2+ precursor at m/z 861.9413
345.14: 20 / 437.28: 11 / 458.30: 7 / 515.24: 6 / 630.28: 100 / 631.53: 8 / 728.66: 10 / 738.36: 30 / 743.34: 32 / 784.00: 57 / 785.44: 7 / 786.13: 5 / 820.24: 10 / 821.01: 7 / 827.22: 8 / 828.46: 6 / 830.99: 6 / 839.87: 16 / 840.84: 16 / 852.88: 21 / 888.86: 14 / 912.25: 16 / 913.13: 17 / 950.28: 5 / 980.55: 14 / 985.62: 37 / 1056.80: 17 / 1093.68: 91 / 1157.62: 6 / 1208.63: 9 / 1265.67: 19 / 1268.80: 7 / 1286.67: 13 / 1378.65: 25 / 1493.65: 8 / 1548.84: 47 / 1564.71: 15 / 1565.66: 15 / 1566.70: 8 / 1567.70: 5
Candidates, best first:
  [+229.1629]-DLGDLIEATEFDR (0.99)
Calculated monoisotopic mass: 1721.8675 Da
Matched intensity: 66%
Cleavages seen: 10 of 12
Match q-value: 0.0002
Organism: Homo sapiens
Stretches of unproven order: I6-E7, F11-D12
Matched peaks:
345.14: 20 b1 / 437.28: 11 y3 / 458.30: 7 b2 / 515.24: 6 b3 / 630.28: 100 b4 / 631.53: 8 ? / 728.66: 10 ? / 738.36: 30 y6 / 743.34: 32 b5 / 784.00: 57 ? / 785.44: 7 ? / 786.13: 5 ? / 820.24: 10 ? / 821.01: 7 ? / 827.22: 8 ? / 828.46: 6 ? / 830.99: 6 ? / 839.87: 16 ? / 840.84: 16 ? / 852.88: 21 parent-H2O^2 / 888.86: 14 ? / 912.25: 16 ? / 913.13: 17 ? / 950.28: 5 ? / 980.55: 14 y8 / 985.62: 37 b7 / 1056.80: 17 b8 / 1093.68: 91 y9 / 1157.62: 6 b9 / 1208.63: 9 y10 / 1265.67: 19 y11 / 1268.80: 7 b10-H2O / 1286.67: 13 b10 / 1378.65: 25 y12 / 1493.65: 8 ? / 1548.84: 47 b12 / 1564.71: 15 ? / 1565.66: 15 ? / 1566.70: 8 ? / 1567.70: 5 ?

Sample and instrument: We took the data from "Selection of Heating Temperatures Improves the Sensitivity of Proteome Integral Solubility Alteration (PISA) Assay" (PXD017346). Sample species: Homo sapiens. Recorded for this sample: material: cell line lysate. Digestion protease: trypsin. The spectra come from Orbitrap Fusion, and fragmentation was by CID. Expect fragment mass errors of up to 0.5 m/z.